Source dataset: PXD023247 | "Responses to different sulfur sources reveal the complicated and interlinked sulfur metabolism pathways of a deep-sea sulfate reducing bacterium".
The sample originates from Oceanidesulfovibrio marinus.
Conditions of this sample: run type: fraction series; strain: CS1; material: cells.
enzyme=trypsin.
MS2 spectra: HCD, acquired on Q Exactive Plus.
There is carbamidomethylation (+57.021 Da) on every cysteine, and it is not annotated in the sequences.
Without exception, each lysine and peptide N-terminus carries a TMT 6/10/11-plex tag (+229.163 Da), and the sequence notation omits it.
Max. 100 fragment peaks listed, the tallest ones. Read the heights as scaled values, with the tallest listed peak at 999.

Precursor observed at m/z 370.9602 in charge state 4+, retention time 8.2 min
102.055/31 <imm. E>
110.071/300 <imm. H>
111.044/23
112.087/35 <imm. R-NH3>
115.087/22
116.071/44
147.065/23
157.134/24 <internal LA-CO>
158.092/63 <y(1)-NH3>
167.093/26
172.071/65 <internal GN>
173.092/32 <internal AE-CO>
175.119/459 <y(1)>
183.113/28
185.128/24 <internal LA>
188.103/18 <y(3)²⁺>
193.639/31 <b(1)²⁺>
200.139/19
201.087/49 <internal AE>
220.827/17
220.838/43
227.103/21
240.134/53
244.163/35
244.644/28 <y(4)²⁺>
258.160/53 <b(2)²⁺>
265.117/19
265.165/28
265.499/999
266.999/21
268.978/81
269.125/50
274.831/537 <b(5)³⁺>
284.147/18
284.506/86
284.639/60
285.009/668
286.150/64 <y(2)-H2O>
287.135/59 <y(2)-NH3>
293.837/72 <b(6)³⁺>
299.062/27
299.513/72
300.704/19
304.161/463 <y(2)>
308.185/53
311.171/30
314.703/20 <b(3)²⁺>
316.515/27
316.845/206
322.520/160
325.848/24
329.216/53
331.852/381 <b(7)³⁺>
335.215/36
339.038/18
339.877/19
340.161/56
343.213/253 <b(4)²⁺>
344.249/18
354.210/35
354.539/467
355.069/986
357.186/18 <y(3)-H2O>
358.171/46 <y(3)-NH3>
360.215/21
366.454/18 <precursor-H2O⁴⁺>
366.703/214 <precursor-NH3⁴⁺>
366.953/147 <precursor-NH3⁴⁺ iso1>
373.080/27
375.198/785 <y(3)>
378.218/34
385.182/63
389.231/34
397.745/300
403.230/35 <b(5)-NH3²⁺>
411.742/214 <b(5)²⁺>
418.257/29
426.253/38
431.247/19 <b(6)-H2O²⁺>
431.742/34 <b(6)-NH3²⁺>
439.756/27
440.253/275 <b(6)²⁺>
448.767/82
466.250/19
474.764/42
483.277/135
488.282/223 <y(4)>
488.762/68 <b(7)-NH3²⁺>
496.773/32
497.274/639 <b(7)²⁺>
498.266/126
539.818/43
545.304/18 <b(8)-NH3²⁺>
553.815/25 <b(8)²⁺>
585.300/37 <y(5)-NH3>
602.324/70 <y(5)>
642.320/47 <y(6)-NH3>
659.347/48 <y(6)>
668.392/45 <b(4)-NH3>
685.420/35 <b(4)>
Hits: {"REIGHGNLAER": 0.99}
Modified residues: only the fixed ones; Error: +0.5 ppm; Intensity explained: 52%; Cleavages seen: 10 of 10; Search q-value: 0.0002; Protein: Polyribonucleotide nucleotidyltransferase (pnp, A0ABX6NLN8); Observed mass: 1479.812 Da; Residues the ladder does not order: none